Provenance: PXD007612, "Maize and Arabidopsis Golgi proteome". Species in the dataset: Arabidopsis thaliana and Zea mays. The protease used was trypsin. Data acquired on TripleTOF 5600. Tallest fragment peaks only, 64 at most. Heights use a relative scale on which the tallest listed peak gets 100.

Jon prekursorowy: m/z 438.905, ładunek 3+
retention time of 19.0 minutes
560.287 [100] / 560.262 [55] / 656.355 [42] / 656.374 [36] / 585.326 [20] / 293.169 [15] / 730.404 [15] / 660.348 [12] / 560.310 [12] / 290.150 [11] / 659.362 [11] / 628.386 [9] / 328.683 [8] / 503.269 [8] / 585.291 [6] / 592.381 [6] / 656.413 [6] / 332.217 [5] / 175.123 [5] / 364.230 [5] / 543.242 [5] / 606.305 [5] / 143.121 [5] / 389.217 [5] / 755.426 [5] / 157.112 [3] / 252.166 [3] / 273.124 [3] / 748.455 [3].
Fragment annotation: y5+ = 560.287, b6+ = 656.355, b5+ = 585.326, b5++ = 293.169, y7+ = 730.404, y2+ = 290.150, y6+ = 659.362, b6++ = 328.683, y4+ = 503.269, y1+ = 175.123, y5-NH3+ = 543.242, y3+ = 389.217, b7+ = 755.426, y1-H2O+ = 157.112, y2-NH3+ = 273.124, b8-CH4SO+ = 748.455
Top hit: RPIAM[+15.9949]AVGNVDR
Certainty: high, 99%
Chemical formula: C54H95N19O17S
Intensity explained: 61%
Precursor neutral mass: 1313.693 Da
Order not fixed by the main ion series: R1-M5